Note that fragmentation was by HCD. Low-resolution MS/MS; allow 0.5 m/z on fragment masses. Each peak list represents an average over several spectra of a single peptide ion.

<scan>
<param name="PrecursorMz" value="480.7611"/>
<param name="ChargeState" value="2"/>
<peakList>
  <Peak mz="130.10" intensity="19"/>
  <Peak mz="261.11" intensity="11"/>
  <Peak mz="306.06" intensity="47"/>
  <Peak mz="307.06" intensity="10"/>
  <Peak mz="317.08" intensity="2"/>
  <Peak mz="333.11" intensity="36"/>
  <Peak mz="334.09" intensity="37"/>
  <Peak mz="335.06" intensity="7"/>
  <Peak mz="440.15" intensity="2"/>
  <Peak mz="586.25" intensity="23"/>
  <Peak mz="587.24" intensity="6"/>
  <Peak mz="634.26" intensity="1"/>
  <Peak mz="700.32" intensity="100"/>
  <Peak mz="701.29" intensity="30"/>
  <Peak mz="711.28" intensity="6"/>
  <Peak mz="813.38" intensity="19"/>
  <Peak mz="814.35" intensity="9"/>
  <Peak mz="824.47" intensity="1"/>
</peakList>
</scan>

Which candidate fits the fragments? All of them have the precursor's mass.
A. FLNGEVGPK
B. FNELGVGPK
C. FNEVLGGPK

A, namely FLNGEVGPK.

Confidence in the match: confident
Peak annotations:
mz,ion
700.32,y7
701.29,y7 isotope
586.25,y6
813.38,y8
130.10,y1-NH3
261.11,b2
587.24,y6 isotope